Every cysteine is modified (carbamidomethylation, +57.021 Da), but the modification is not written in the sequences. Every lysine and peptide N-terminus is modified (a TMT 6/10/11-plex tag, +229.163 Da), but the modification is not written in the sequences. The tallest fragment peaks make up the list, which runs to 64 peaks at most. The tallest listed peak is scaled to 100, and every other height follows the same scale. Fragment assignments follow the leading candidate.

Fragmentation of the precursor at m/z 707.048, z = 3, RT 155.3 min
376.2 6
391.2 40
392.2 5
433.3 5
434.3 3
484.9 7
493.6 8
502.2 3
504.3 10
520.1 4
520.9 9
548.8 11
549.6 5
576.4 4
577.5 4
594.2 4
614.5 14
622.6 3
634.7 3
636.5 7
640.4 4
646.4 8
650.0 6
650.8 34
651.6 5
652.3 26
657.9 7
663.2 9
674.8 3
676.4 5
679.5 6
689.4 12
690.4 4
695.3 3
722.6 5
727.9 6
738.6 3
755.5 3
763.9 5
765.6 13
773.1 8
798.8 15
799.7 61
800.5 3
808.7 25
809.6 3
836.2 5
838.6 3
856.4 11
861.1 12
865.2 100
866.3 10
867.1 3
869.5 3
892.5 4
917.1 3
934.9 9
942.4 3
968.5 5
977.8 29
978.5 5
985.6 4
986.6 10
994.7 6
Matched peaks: y4+ (391.2) | y5+ +L (504.3) | y7+ +TA (676.4) | y9+ +SE (892.5) | b6+ (869.5) | b9++ +VAG (548.8) | b10++ +M (614.5) | b13++ +SET (773.1) | b14++ +A (808.7) | b15++ +L (865.2) | b18++ +PGA (977.8) | b14-H2O++ (799.7) | y4+ iso1 (392.2)
Peptide call: IIGLDQVAGMSETALPGAF - probable, 90%
Modified residues: only the fixed ones; Formula: C92[13C]4H156N21[15N]O29S; Explained intensity: 47%; Bonds covered: 8 of 18; Source protein: Myosin-9 (MYH9, P35579); Neutral mass: 2118.122 Da; Peptide ends: one end was not made by the enzyme

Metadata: Derived from Homo sapiens. Conditions of this sample: fraction: 17. Cleavage enzyme: trypsin. Peptides were fragmented with CID and the spectra were recorded on Orbitrap Fusion Lumos. Fragment tolerance: 0.5 m/z.